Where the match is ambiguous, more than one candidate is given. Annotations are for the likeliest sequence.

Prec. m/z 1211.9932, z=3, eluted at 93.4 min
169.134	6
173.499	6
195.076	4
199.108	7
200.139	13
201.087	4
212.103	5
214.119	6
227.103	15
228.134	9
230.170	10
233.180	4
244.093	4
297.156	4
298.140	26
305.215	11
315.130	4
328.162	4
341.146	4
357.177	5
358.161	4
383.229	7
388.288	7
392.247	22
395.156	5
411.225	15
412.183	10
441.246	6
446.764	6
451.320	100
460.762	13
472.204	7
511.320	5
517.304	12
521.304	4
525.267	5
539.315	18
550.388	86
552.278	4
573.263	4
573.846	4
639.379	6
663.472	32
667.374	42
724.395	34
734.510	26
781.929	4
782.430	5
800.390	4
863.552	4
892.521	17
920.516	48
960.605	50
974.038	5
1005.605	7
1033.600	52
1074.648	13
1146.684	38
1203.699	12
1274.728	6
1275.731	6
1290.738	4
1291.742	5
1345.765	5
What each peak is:
| m/z | ion |
|---|---|
| 451.320 | y1 |
| 550.388 | y2 |
| 663.472 | y3 |
| 734.510 | y4 |
| 863.552 | y5 |
| 960.605 | y6 |
| 1074.648 | y7 |
| 1274.728 | y9 |
| 1345.765 | y10 |
| 392.247 | b1 |
| 539.315 | b2 |
| 667.374 | b3 |
| 724.395 | b4 |
| 920.516 | b6 |
| 1033.600 | b7 |
| 1146.684 | b8 |
| 1203.699 | b9 |
| 1290.738 | b10 |
| 521.304 | b2-18 |
| 511.320 | a2 |
| 639.379 | a3 |
| 892.521 | a6 |
| 1005.605 | a7 |
| 199.108 | int(PE-28) |
| 200.139 | int(NI-28) |
| 201.087 | int(AE) |
| 212.103 | int(NP) |
| 214.119 | int(VN) |
| 227.103 | int(PE) |
| 228.134 | int(NI) |
| 244.093 | int(EN) |
| 298.140 | int(PEA) |
| 315.130 | int(AEN) |
| 328.162 | int(GGVN) |
| 341.146 | int(ENP) |
| 357.177 | int(NIE) |
| 358.161 | int(IED) |
| 411.225 | int(PEAI) |
| 412.183 | int(AENP) |
| 472.204 | int(NIED) |
| 305.215 | tag ion |
| 1275.731 | y9 iso1 |
| 1291.742 | b10 iso1 |
Call: [TMTpro]-SFQGPVLIGSSQGGVNIEDVAAENPEAIVK[TMTpro]
Conf.: confident
Alternative assignments: nothing close
Modifications: a TMTpro tag on the N-terminus and a TMTpro tag on K30; Precursor mass error: +0.8 ppm; Intensity explained: 87%; Bond coverage: 18 of 29; Order not shown by the fragments: P5-V6, S11-V20, A22-E23

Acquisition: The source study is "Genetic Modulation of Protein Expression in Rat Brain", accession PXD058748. Source organism: Rattus norvegicus. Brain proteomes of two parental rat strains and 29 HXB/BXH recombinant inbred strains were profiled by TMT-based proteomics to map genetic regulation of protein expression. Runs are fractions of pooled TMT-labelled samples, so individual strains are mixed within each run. Sample details: material: whole brain. The digestion used trypsin. For these measurements the instrument was Orbitrap Fusion and fragmentation was done by HCD.